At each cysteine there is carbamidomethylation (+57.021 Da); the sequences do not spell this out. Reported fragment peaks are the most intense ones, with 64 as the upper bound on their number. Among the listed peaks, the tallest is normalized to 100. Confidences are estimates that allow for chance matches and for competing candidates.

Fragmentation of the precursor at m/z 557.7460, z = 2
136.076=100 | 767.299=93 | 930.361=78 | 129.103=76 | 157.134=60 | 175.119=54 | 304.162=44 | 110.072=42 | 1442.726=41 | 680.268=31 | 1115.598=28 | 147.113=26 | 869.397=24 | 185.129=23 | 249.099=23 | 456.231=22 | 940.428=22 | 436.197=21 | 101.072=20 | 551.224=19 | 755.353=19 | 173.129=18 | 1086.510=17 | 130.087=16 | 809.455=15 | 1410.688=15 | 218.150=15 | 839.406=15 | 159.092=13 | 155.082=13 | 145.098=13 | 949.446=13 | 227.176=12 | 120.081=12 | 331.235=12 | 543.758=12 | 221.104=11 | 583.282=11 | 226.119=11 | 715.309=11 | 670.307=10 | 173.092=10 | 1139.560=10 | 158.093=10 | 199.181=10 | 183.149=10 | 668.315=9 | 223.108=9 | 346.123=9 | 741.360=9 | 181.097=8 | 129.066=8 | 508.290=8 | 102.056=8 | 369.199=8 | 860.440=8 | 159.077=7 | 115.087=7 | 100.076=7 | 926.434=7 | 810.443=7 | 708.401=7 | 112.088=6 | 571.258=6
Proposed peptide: ALYSEDCTR
Conf.: 0.99
Formula: C45H71N13O18S
Calculated monoisotopic mass: 1113.4761 Da
Precursor error: +1.2 ppm
Share of listed intensity explained: 38%
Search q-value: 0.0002
Organism: Trypanosoma brucei
Measured neutral mass: 1113.477 Da
Order not fixed by the main ion series: A1-L2, C7-T8
Labelled peaks: 102.06 (E immonium), 112.09 (R-NH3 immonium), 136.08 (Y immonium), 157.13 (a2), 158.09 (y1-NH3), 175.12 (y1), 185.13 (b2), 436.20 (y3), 551.22 (y4), 680.27 (y5), 767.30 (y6), 930.36 (y7)

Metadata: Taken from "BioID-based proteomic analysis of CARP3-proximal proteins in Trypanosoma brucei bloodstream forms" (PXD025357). Sample species: Trypanosoma brucei. The proteins underwent trypsin digestion. What were the spectra measured on? Q Exactive. Charge deconvolution was applied to those fragments whose charge was readable.